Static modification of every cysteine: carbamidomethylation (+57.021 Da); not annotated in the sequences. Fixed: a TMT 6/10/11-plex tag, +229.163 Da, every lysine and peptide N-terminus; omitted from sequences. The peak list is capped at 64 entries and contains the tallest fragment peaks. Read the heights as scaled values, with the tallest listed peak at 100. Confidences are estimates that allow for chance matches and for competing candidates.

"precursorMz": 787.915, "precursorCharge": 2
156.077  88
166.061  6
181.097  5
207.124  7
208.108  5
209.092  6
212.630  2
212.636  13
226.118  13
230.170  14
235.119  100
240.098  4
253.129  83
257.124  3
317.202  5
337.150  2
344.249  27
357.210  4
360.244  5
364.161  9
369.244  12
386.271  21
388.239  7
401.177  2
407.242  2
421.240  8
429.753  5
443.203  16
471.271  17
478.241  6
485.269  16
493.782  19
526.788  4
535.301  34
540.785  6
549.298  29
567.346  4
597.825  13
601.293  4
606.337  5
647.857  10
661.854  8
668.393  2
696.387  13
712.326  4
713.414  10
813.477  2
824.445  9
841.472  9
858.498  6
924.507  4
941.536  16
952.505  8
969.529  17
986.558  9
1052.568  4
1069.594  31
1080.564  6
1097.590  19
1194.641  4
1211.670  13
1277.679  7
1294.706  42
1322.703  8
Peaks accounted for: y1 +H 156.077, y2 +P 253.129, y4 +PQ 478.241, b1 +R 386.271, b4 +PTE 713.414, b5 +Q 841.472, b5^2 421.240, b6 +Q 969.529, b6^2 485.269, b7 +Q 1097.590, b7^2 549.298, b8 +P 1194.641, b8^2 597.825, b9 +Q 1322.703, b9^2 661.854, y2-H2O 235.119, y3-NH3 364.161, b3-NH3 567.346, b4-NH3 696.387, b5-NH3 824.445, b6-NH3 952.505, b7-NH3 1080.564, b7-NH3^2 540.785, a5 813.477, a6 941.536, a7 1069.594, a9 1294.706, int(QP) 226.118, int(QQ) 257.124, int(PTEQQQ) 712.326, whole tag 230.170
Sequence: RPTEQQQPQPH, 99%
PTMs: only the fixed ones
Elemental formula: C64[13C]4H108N21[15N]O21
Monoisotopic mass: 1573.8164 Da
Share of listed intensity explained: 69%
Bonds covered: 8 of 10
Protein's organism: Mus musculus
Stretches of unproven order: P2-E4

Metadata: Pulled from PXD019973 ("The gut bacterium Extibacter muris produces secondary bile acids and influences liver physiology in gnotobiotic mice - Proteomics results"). Sample species: Mus musculus. Conditions of this sample: material: liver. Protease for the digest: trypsin. MS instrument: Q Exactive HF.